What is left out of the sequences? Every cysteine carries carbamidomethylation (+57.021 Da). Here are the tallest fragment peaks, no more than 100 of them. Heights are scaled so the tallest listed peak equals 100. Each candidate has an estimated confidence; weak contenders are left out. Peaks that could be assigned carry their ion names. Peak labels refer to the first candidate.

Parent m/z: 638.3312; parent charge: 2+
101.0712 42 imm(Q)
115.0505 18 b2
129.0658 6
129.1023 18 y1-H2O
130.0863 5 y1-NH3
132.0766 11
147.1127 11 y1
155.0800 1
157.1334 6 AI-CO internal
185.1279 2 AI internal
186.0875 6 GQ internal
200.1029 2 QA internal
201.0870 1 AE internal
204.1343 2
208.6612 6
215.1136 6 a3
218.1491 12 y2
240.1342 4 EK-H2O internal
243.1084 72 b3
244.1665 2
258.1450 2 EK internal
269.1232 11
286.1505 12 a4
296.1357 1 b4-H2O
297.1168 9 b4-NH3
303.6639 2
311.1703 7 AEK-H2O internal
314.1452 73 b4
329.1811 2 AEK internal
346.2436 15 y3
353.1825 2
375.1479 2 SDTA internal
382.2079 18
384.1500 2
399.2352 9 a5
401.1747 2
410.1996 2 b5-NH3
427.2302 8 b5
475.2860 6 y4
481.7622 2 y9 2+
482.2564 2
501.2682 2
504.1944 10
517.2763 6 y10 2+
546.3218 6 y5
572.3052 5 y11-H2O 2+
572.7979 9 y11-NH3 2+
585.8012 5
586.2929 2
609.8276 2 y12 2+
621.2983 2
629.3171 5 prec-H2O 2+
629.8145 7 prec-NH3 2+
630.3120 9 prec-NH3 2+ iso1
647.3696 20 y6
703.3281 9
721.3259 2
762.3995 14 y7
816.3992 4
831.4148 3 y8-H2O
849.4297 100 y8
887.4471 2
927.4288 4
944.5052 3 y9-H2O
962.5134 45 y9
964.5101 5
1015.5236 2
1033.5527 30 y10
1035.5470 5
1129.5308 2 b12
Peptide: GGQAISDTAEKAK, probability 99%
Mods: none
Formula: C52H90N16O21
Calculated mass: 1274.6466 Da
Precursor error: +0.9 ppm
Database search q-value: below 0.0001
Residues whose order the peaks leave open: none

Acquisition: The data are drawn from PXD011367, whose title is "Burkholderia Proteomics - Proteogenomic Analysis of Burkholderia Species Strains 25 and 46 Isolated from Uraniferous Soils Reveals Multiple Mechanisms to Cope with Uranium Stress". Biological source: Burkholderia sp. H5.7(2011). Recorded for this sample: strain: SRS-46; genome: SAMN08567954; material: cells; treatment: uranyl nitrate; dose: 1000 µM uranium; time: 1 day; medium: 4 M medium with 0.04% yeast extract. Digestion was done with trypsin. The instrument in this experiment was Q Exactive.